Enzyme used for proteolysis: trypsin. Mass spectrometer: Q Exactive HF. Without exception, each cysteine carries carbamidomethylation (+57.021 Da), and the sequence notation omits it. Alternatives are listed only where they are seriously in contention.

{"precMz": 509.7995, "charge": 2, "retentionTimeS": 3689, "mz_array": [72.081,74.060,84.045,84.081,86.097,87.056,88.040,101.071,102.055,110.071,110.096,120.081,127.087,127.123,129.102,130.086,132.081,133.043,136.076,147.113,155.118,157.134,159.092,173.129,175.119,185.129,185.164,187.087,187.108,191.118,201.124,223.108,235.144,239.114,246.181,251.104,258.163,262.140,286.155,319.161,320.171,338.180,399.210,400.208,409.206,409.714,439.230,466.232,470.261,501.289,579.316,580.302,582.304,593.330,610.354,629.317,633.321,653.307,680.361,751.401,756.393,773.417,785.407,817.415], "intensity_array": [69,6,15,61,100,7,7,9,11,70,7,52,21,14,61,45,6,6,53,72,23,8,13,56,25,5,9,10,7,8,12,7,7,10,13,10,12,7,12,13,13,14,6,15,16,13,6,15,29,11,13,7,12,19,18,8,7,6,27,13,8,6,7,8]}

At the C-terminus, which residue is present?
K, lysine.

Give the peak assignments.
y1 +K at 147.113 | y2 +V at 246.181 | y6 at 751.401 | b1 +[Delta:H(2)C(2)]-K at 155.118 | b5 at 610.354 | b6 +Y at 773.417 | y1-18 at 129.102 | y1-17 at 130.086 | b5-17 at 593.330 | b6-17 at 756.393 | a1 at 127.123 | parent-17^2 at 501.289 | immonium V at 72.081 | immonium K-17 at 84.081 | immonium L/I at 86.097 | immonium N at 87.056 | immonium D at 88.040 | immonium Y at 136.076

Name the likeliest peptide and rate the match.
[Delta:H(2)C(2)]-KLINDYVK
Estimated probability: 85%
Competing matches: none in contention

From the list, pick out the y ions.
y1, y2 and y6.